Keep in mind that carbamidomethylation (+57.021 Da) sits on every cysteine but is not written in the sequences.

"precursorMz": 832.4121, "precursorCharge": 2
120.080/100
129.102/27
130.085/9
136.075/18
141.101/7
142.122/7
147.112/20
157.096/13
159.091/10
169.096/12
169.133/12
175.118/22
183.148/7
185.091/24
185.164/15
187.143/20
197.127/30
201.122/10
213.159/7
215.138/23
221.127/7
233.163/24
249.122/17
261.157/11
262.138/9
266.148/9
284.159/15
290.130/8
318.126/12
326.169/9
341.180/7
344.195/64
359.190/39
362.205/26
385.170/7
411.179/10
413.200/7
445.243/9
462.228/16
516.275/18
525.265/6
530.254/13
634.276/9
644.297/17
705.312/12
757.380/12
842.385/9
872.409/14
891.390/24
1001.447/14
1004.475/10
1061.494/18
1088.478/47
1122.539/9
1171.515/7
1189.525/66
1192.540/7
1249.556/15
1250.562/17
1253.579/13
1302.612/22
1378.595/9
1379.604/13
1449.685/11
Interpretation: LTFLTSEDLNGNPDK [99%]
Elemental formula: C72H114N18O27 | Calculated mass: 1662.8101 Da | Precursor mass error: -0.3 ppm | Bonds covered: 12 of 14 | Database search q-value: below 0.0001 | Species: Sparus aurata | Stretches of unproven order: L1-T2, G11-N12
What each peak is: 147.112 = y1 +K, 262.138 = y2 +D, 359.190 = y3 +P, 530.254 = y5 +GN, 644.297 = y6 +N, 757.380 = y7 +L, 872.409 = y8 +D, 1001.447 = y9 +E, 1088.478 = y10 +S, 1189.525 = y11 +T, 1302.612 = y12 +L, 1449.685 = y13 +F, 215.138 = b2 +LT, 362.205 = b3 +F, 129.102 = y1-H2O, 130.085 = y1-NH3, 341.180 = y3-H2O, 1171.515 = y11-H2O, 197.127 = b2-H2O, 344.195 = b3-H2O, 187.143 = a2, 221.127 = int TF-CO, 233.163 = int FL-CO, 249.122 = int TF, 261.157 = int FL, 318.126 = int TSE, 120.080 = imm F
Likely co-fragmented peptide: SPVEGMGIWAGDSAER (2+), giving 175.118 = y1, 185.091 = b2, 284.159 = b3, 413.200 = b4, 462.228 = y4, 634.276 = y6, 705.312 = y7, 891.390 = y8, 1004.475 = y9, 1061.494 = y10, 1192.540 = y11, 1249.556 = y12, 1378.595 = y13

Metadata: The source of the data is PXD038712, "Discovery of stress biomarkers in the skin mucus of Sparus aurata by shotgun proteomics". Source organism: Sparus aurata. Conditions of this sample: material: skin mucus; treatment: hypoxia. The proteins underwent trypsin digestion. The spectra were recorded on Q Exactive.